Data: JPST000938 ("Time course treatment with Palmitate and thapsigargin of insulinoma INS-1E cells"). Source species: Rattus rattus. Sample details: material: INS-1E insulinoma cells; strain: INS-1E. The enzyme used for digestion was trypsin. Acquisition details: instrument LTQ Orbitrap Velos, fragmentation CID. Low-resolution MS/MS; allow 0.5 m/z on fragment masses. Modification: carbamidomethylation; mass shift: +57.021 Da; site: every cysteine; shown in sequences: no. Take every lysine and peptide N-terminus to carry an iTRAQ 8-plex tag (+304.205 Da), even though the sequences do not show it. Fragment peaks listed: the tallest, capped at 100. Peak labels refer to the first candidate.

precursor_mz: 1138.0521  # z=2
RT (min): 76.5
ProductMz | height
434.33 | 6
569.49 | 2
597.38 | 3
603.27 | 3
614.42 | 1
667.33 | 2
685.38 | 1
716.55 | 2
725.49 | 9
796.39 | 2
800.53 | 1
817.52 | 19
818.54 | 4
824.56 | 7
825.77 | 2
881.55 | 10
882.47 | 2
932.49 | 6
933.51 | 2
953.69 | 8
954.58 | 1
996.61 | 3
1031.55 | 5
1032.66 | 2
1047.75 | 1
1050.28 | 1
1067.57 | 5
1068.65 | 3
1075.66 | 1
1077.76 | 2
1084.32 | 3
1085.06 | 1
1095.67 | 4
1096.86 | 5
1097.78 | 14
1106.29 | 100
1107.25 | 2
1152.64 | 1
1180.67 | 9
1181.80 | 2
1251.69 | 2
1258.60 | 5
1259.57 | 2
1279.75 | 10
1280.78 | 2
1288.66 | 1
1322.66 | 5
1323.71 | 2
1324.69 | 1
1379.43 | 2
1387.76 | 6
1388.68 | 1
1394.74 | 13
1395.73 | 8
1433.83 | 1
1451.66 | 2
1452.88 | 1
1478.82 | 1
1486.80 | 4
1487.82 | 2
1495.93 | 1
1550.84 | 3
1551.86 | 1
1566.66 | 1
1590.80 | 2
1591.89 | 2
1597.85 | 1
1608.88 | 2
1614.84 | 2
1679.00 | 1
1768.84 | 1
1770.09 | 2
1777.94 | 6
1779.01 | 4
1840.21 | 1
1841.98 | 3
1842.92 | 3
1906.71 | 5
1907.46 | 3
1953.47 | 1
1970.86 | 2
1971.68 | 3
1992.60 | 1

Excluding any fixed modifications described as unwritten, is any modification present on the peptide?
The answer is yes: oxidation on M15.

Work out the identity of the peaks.
  434.33 b1
  569.49 a2
  597.38 b2
  667.33 y5
  725.49 b3
  824.56 b4
  881.55 y7
  882.47 y7 M+1
  953.69 b5
  954.58 b5 M+1
  996.61 y8
  1067.57 b6
  1068.65 b6 M+1
  1095.67 y9
  1180.67 b7
  1181.80 b7 M+1
  1279.75 b8
  1280.78 b8 M+1
  1322.66 y11
  1323.71 y11 M+1
  1394.74 b9
  1395.73 b9 M+1
  1451.66 y12
  1550.84 y13
  1551.86 y13 M+1
  1590.80 b11-H2O
  1608.88 b11
  1841.98 y15
  1842.92 y15 M+1

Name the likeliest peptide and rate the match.
1. EYQVENIVDTLCANM[+15.9949]R (99%)

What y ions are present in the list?
y5, y7, y8, y9, y11, y12, y13 and y15.